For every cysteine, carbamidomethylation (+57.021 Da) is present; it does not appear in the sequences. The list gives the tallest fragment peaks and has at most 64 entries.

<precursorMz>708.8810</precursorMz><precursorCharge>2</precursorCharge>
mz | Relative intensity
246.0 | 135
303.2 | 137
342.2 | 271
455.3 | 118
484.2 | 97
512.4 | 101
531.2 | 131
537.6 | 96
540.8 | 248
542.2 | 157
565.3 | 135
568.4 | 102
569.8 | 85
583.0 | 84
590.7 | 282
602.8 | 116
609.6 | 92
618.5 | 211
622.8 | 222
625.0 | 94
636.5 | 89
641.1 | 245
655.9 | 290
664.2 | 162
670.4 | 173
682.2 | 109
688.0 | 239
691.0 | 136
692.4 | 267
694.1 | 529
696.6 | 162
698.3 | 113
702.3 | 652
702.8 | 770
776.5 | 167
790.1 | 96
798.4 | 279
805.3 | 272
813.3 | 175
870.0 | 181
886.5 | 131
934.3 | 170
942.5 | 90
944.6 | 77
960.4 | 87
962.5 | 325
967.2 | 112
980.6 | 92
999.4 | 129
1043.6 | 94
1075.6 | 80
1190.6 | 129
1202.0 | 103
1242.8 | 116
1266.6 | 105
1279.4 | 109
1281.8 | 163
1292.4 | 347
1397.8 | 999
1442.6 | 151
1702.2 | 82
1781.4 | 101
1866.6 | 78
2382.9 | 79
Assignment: LLDIGEGTSEVQR (prob. 99%)
Mods: none
Molecular formula: C59H101N17O23
Monoisotopic mass: 1415.7256 Da
Matched intensity: 19%
Bond coverage: 10 of 12
Taxon: Desulfonema magnum
Residues the ladder does not order: E10-V11
Fragment matches: y2 = 303.2; b3 = 342.2; b4 = 455.3; b5 = 512.4; y4 = 531.2; y5 = 618.5; a7 = 670.4; b7 = 698.3; y7 = 776.5; b9 = 886.5; y9-H2O = 944.6; y9 = 962.5; y10 = 1075.6; y11 = 1190.6; b12 = 1242.8

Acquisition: The sample derives from Desulfonema magnum str. Montpellier. The study asks how the sulfate-reducing Desulfobacteraceae family achieves its broad substrate range, using proteogenomics of six representative species grown on many substrates. This dataset holds shotgun proteomes of Desulfonema magnum cells grown with different single organic substrates (aliphatic acids and aromatic compounds), one run per substrate here. Sample conditions: material: cells; medium: butyrate; extract: whole-cell lysate, in-solution tryptic digest (shotgun). Digest: trypsin. Which instrument? Bruker Daltonics amaZon series. Fragment tolerance: 0.5 m/z.